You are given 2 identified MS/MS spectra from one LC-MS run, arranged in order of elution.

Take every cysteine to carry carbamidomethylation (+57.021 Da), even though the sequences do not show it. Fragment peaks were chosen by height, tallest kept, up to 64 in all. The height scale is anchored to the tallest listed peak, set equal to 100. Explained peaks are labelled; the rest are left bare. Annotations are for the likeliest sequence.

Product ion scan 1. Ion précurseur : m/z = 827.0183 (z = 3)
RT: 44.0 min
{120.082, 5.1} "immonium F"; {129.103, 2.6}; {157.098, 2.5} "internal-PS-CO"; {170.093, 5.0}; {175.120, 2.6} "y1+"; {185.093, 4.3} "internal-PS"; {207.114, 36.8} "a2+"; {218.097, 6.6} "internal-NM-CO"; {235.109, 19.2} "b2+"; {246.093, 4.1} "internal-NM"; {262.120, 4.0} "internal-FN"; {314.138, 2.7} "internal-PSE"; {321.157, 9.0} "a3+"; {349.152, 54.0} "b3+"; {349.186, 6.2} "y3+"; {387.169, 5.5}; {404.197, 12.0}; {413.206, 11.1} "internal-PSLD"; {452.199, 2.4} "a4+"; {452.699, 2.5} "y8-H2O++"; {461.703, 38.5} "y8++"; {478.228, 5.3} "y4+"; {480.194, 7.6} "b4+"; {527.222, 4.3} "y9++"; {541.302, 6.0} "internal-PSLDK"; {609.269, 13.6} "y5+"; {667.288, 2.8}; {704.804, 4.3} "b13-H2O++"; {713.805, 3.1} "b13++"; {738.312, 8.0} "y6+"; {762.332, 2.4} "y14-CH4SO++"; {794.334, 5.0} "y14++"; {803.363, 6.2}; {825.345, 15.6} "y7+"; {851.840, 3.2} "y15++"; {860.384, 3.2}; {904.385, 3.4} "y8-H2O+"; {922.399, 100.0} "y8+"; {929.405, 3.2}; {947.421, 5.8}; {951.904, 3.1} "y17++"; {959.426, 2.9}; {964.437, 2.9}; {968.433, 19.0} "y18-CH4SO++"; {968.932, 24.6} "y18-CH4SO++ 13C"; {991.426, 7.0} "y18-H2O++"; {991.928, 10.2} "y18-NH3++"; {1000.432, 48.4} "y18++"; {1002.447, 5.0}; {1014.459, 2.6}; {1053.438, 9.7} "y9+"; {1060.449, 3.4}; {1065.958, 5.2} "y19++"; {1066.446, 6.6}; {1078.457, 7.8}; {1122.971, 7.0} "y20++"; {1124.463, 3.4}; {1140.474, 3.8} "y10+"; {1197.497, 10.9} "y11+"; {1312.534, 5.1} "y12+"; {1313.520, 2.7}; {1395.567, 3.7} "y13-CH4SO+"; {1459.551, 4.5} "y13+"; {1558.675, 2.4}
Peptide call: SFNMPSLDKM[Oxidation]DGSMPSEMESSR
Confidence in the match: 0.99
Mass error: +6.4 ppm
Bonds covered: 18 of 21

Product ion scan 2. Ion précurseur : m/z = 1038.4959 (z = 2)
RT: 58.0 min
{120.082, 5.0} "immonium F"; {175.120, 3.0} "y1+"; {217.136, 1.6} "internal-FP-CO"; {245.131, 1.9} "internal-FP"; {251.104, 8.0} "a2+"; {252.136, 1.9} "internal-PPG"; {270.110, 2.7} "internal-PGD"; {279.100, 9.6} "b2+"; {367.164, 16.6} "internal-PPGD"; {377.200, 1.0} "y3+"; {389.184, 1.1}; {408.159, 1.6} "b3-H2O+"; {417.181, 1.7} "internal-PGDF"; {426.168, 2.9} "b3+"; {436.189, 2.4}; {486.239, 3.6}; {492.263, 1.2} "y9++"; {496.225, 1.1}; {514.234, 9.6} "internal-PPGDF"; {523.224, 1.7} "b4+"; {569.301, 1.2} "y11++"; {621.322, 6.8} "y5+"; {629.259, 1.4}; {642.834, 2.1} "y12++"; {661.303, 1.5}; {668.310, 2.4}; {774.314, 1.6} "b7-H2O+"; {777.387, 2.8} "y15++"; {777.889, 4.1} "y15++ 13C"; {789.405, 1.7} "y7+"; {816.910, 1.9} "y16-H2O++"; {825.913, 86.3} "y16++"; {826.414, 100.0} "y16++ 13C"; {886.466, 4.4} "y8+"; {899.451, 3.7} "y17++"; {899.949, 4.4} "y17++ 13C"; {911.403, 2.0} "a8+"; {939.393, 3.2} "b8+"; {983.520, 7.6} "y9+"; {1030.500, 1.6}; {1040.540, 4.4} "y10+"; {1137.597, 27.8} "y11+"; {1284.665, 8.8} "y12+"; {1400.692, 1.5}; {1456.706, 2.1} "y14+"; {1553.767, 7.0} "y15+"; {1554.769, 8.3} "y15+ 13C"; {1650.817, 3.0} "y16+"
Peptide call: DYFPPGDFPGPPPAPFAMR
Confidence in the match: 0.99
Mass error: +7.8 ppm
Bonds covered: 13 of 18
Source protein: Melanoma inhibitory activity protein 2 (MIA2, Q96PC5)

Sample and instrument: Species of origin: Homo sapiens. Proteins were digested with trypsin. The fragments were produced by HCD.